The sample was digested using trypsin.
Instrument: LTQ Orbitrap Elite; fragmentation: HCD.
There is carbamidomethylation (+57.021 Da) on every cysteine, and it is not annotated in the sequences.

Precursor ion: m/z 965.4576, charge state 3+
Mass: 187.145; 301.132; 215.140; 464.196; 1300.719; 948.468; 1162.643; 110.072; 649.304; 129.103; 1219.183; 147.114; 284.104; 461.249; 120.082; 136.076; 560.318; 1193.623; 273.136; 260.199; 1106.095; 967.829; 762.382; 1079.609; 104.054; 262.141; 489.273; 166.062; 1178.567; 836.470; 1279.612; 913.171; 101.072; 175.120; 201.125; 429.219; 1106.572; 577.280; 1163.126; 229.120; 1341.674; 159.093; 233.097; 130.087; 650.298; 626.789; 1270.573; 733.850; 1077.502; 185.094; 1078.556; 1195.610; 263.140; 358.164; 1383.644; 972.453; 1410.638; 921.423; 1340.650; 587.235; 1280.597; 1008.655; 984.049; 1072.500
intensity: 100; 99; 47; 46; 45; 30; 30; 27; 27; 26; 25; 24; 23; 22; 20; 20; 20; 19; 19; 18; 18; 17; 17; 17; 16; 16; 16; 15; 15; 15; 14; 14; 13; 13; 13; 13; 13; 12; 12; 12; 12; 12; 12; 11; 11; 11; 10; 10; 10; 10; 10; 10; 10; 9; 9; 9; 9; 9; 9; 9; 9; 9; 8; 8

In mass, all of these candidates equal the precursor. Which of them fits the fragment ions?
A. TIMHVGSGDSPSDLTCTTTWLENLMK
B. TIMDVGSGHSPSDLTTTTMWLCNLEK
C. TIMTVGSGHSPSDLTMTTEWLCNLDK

C, TIMTVGSGHSPSDLTMTTEWLCNLDK.

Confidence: 0.99
Interpreted peaks:
| m/z | ion |
|---|---|
| 147.11 | y1 |
| 262.14 | y2 |
| 489.27 | y4 |
| 649.30 | y5 |
| 762.38 | y6 |
| 948.47 | y7 |
| 1077.50 | y8 |
| 1178.57 | y9 |
| 1279.61 | y10 |
| 1410.64 | y11 |
| 215.14 | b2 |
| 1270.57 | b13 |
| 1383.64 | b14 |
| 129.10 | y1-H2O |
| 130.09 | y1-NH3 |
| 429.22 | b4-H2O |
| 626.79 | b13-H2O++ |
| 733.85 | b15-H2O++ |
| 187.15 | a2 |
| 104.05 | imm(M) |
| 110.07 | imm(H) |
| 159.09 | imm(W) |
Probably co-isolated: LDENDFDLEYIVANTR [z=2] - y1 175.12, b2 229.12, b3 358.16, y4 461.25, y5 560.32, b5 587.24, y7 836.47, y10 1193.62